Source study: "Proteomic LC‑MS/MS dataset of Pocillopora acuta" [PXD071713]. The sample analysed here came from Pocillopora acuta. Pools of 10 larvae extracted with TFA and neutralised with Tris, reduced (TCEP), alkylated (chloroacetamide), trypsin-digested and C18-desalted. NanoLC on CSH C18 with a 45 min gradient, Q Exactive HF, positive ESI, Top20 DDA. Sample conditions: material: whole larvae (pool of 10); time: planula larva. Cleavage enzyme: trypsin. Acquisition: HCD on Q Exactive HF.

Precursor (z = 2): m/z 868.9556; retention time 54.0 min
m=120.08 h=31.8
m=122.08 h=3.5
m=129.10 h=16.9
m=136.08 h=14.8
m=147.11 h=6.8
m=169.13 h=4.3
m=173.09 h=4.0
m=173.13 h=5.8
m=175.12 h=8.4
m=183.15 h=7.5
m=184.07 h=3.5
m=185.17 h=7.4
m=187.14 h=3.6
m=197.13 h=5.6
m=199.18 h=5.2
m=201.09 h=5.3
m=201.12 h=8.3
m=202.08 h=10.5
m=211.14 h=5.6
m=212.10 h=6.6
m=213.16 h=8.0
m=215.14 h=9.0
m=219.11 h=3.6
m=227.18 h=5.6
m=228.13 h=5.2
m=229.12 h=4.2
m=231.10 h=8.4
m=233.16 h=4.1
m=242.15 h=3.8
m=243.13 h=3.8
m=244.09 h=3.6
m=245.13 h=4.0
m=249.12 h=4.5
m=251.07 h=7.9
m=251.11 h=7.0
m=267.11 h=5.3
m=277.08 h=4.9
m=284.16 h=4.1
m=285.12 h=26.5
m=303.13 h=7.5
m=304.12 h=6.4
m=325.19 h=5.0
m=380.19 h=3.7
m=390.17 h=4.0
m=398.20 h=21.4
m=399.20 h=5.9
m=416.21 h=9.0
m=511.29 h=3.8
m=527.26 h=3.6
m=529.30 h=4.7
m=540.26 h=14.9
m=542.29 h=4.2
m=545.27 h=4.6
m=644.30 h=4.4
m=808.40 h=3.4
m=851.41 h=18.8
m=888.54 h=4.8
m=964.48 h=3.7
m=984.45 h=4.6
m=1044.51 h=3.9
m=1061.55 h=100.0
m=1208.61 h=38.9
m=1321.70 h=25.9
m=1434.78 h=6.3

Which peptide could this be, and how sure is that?
NSTILFPLPVDFMSR
Estimated confidence: 99%
Runners-up: none close

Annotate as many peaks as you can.
120.08 (imm F); 169.13 (internal PV-CO); 175.12 (y1+); 183.15 (internal PL-CO); 184.07 (b2-H2O+); 187.14 (internal TI-CO); 197.13 (internal PV); 199.18 (internal IL-CO); 202.08 (b2+); 211.14 (internal PL); 215.14 (internal TI); 227.18 (internal IL); 245.13 (internal FP); 285.12 (b3-H2O+); 303.13 (b3+); 398.20 (b4-H2O+); 416.21 (b4+); 511.29 (b5-H2O+); 529.30 (b5+); 540.26 (y4+); 851.41 (y7+); 1044.51 (y9-NH3+); 1061.55 (y9+); 1208.61 (y10+); 1321.70 (y11+); 1434.78 (y12+)

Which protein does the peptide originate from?
Band 7 domain-containing protein (pdam_00010691, A0A3M6T778, Pocillopora damicornis), residues 557 to 571; number of other genes with the same peptide: 1.